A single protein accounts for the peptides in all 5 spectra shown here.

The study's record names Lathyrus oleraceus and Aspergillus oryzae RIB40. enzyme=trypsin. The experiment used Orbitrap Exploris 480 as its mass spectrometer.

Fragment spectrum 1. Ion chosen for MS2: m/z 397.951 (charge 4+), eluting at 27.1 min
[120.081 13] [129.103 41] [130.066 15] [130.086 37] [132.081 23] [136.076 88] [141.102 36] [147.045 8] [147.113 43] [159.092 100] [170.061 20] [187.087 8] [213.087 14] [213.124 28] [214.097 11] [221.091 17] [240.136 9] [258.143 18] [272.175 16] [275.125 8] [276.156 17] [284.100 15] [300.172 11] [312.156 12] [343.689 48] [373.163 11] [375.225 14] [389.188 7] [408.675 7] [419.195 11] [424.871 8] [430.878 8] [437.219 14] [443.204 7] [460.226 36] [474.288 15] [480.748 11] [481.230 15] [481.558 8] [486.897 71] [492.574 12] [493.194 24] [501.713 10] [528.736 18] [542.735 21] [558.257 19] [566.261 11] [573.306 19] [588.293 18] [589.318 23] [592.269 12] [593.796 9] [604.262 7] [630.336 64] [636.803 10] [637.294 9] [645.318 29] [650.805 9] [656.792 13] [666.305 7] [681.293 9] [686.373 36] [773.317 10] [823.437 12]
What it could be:
1. LWNSQHHPDVVEK - very high
Peak annotations:
m/z 129.103: y(1)-H2O
m/z 130.066: y(2)-NH3^2
m/z 130.086: y(1)-NH3
m/z 147.113: y(1)
m/z 159.092: immonium W
m/z 258.143: y(2)-H2O
m/z 272.175: a(2)
m/z 276.156: y(2)
m/z 300.172: b(2)
m/z 312.156: int PDV
m/z 343.689: y(6)^2
m/z 375.225: y(3)
m/z 443.204: b(7)-H2O^2
m/z 474.288: y(4)
m/z 480.748: y(8)^2
m/z 481.558: b(12)^3
m/z 492.574: y(12)^3
m/z 558.257: b(9)^2
m/z 588.293: y(10)^2
m/z 589.318: y(5)
m/z 636.803: y(11)-NH3^2
m/z 645.318: y(11)^2
m/z 686.373: y(6)
m/z 823.437: y(7)

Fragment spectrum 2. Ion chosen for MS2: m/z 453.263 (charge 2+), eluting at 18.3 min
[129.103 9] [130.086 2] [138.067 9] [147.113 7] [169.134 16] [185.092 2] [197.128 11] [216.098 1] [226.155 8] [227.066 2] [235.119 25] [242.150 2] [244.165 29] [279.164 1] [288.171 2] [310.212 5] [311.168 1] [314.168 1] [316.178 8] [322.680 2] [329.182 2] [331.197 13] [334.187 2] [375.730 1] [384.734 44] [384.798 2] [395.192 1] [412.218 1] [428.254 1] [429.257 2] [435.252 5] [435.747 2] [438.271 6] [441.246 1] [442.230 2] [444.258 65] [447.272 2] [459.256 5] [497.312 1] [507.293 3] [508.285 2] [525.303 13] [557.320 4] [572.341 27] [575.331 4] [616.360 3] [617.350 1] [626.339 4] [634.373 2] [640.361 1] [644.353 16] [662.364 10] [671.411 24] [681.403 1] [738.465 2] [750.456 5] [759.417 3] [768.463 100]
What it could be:
1. HPVLQSPK - very high
Peak annotations:
m/z 129.103: y(1)-H2O
m/z 130.086: y(1)-NH3
m/z 147.113: y(1)
m/z 169.134: int PV-CO
m/z 185.092: int SP
m/z 197.128: int PV
m/z 216.098: int QS
m/z 226.155: y(2)-H2O
m/z 235.119: b(2)
m/z 242.150: int LQ
m/z 244.165: y(2)
m/z 279.164: b(5)-H2O^2
m/z 288.171: b(5)^2
m/z 310.212: int PVL
m/z 314.168: y(3)-NH3
m/z 316.178: b(3)-H2O
m/z 322.680: b(6)-H2O^2
m/z 329.182: int LQS
m/z 331.197: y(3)
m/z 334.187: b(3)
m/z 375.730: y(7)-H2O^2
m/z 384.734: y(7)^2
m/z 428.254: int VLQS
m/z 429.257: b(4)-H2O
m/z 438.271: int PVLQ
m/z 441.246: y(4)-H2O
m/z 442.230: y(4)-NH3
m/z 444.258: precursor-H2O^2
m/z 447.272: b(4)
m/z 459.256: y(4)
m/z 525.303: int PVLQS
m/z 557.320: b(5)-H2O
m/z 572.341: y(5)
m/z 575.331: b(5)
m/z 644.353: b(6)-H2O
m/z 662.364: b(6)
m/z 671.411: y(6)
m/z 750.456: y(7)-H2O
m/z 759.417: b(7)
m/z 768.463: y(7)

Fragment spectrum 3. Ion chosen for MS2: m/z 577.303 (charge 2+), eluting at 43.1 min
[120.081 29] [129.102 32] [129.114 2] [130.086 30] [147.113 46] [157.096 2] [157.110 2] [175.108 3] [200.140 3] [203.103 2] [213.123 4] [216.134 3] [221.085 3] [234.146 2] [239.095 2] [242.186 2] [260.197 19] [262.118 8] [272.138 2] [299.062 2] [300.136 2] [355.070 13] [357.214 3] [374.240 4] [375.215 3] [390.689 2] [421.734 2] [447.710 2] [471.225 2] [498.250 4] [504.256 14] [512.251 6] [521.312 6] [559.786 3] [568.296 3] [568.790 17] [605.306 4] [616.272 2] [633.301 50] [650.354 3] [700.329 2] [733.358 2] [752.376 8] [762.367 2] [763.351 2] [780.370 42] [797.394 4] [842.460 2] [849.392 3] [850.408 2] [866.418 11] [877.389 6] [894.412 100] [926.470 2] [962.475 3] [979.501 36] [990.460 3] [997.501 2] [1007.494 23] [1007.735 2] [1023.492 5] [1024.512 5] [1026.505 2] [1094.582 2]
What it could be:
1. RAFEEFNIK - very high
Peak annotations:
m/z 120.081: immonium F
m/z 129.102: y(1)-H2O
m/z 129.114: a(1)
m/z 130.086: y(1)-NH3
m/z 147.113: y(1)
m/z 242.186: y(2)-H2O
m/z 260.197: y(2)
m/z 262.118: int FN
m/z 357.214: y(3)-NH3
m/z 374.240: y(3)
m/z 375.215: b(3)
m/z 390.689: b(6)^2
m/z 447.710: b(7)^2
m/z 504.256: b(4)
m/z 521.312: y(4)
m/z 568.296: precursor-H2O^2
m/z 568.790: precursor-NH3^2
m/z 605.306: a(5)
m/z 616.272: b(5)-NH3
m/z 633.301: b(5)
m/z 650.354: y(5)
m/z 752.376: a(6)
m/z 780.370: b(6)
m/z 866.418: a(7)
m/z 877.389: b(7)-NH3
m/z 894.412: b(7)
m/z 926.470: y(7)
m/z 979.501: a(8)
m/z 997.501: y(8)
m/z 1007.494: b(8)

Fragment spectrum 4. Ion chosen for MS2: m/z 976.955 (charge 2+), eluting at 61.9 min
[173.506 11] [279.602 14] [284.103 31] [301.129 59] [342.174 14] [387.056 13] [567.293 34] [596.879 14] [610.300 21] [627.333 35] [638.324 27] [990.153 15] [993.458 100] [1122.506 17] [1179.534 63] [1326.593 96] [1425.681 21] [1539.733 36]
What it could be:
1. WNINVFGEPEEAPADHK - very high
Peak annotations:
m/z 284.103: b(2)-NH3
m/z 301.129: b(2)
m/z 567.293: y(5)
m/z 610.300: b(5)-NH3
m/z 627.333: b(5)
m/z 638.324: y(6)
m/z 993.458: y(9)
m/z 1122.506: y(10)
m/z 1179.534: y(11)
m/z 1326.593: y(12)
m/z 1425.681: y(13)
m/z 1539.733: y(14)

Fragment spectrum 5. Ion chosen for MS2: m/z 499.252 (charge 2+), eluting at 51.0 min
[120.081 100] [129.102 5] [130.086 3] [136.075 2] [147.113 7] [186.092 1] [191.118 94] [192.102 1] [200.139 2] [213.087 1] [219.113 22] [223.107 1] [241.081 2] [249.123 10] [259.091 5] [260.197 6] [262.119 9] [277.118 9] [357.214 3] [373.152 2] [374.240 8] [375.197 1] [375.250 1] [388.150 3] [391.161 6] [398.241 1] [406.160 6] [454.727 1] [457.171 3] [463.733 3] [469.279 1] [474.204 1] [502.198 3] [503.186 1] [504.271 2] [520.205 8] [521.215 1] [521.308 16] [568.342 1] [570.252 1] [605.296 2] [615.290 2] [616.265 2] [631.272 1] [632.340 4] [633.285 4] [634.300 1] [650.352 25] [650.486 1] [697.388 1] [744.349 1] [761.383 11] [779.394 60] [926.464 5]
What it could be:
1. AFEEFNIK - very high
Peak annotations:
m/z 120.081: immonium F
m/z 129.102: y(1)-H2O
m/z 130.086: y(1)-NH3
m/z 147.113: y(1)
m/z 191.118: a(2)
m/z 219.113: b(2)
m/z 241.081: int EE-H2O
m/z 249.123: int FE-CO
m/z 259.091: int EE
m/z 260.197: y(2)
m/z 262.119: int FN
m/z 277.118: int FE
m/z 357.214: y(3)-NH3
m/z 373.152: int EFN-H2O
m/z 374.240: y(3)
m/z 388.150: int FEE-H2O
m/z 391.161: int EFN
m/z 406.160: int FEE
m/z 454.727: y(7)-H2O^2
m/z 463.733: y(7)^2
m/z 520.205: int EEFN
m/z 521.308: y(4)
m/z 632.340: y(5)-H2O
m/z 650.352: y(5)
m/z 761.383: y(6)-H2O
m/z 779.394: y(6)
m/z 926.464: y(7)

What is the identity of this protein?
D-xylose reductase [NAD(P)H] (AO090023000264, Q2UHY1, Aspergillus oryzae).

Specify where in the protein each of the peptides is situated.
RAFEEFNIK (63-71), AFEEFNIK (64-71), LWNSQHHPDVVEK (81-93), HPVLQSPK (193-200), WNINVFGEPEEAPADHK (313-329).

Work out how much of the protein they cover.
The covered part amounts to 47 of 332 residues (14%).